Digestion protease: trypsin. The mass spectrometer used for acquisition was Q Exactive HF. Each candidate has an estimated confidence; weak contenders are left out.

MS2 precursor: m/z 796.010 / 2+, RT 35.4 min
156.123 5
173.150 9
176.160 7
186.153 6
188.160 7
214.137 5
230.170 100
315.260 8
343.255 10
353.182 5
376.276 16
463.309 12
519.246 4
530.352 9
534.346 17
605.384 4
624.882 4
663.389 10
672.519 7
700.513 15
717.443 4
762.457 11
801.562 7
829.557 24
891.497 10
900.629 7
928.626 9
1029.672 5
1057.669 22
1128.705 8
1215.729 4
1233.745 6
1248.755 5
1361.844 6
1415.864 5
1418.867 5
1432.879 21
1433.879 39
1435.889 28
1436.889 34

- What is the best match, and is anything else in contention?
  (+229.16)-LK(+229.16)EVEASK(+229.16)
How sure: confident

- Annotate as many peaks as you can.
  230.17 intact tag
315.26 a1
343.26 b1
376.28 y1
463.31 y2
534.35 y3
624.88 y7(2+)
663.39 y4
672.52 a2
700.51 b2
762.46 y5
801.56 a3
829.56 b3
891.50 y6
900.63 a4
928.63 b4
1029.67 a5
1057.67 b5
1128.71 b6
1215.73 b7
1248.76 y7

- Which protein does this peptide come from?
  Protein kinase C and casein kinase II substrate protein 3 (Pacsin3, Q99JB8), residues 147 to 154.

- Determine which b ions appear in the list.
  b1, b2, b3, b4, b5, b6 and b7.

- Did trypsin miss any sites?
  1 missed: after K2.

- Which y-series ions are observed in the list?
  y1, y2, y3, y4, y5, y6 and y7.